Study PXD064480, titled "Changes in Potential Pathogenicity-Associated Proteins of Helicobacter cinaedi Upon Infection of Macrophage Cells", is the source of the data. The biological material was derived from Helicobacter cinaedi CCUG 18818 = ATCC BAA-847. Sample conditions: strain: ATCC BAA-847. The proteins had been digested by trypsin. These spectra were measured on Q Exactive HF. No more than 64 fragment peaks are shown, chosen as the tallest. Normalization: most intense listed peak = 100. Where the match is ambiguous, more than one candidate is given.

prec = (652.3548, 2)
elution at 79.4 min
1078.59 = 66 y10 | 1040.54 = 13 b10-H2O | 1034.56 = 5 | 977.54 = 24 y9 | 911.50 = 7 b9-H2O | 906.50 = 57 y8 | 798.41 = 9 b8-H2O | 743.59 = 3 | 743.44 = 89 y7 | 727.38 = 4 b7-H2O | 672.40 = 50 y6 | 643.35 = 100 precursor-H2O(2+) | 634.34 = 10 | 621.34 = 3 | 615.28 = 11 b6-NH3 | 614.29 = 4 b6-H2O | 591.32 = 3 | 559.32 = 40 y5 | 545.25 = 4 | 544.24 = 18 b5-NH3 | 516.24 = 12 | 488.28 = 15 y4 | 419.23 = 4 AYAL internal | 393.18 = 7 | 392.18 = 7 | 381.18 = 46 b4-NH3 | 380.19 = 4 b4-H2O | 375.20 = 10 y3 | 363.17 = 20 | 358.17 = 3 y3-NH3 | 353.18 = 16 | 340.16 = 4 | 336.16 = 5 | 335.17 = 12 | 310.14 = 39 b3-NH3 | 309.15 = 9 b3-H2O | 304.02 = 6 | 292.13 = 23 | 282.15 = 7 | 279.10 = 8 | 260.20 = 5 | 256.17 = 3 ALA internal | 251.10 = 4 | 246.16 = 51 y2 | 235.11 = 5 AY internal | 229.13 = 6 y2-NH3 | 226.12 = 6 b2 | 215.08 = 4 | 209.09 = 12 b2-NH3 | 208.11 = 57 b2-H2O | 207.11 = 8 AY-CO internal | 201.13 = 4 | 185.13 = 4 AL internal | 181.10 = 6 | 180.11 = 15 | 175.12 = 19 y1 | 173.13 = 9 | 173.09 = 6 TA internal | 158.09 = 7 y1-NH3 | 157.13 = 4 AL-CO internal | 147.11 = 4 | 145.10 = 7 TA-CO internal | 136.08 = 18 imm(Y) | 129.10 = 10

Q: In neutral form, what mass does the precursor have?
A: 1302.695 Da [(m/z − 1.00728) × 2].

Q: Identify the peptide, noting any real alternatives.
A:
* QPTAYALAIEAR (0.99)

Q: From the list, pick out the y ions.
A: y1, y2, y3, y4, y5, y6, y7, y8, y9 and y10.

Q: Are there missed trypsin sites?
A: It has none.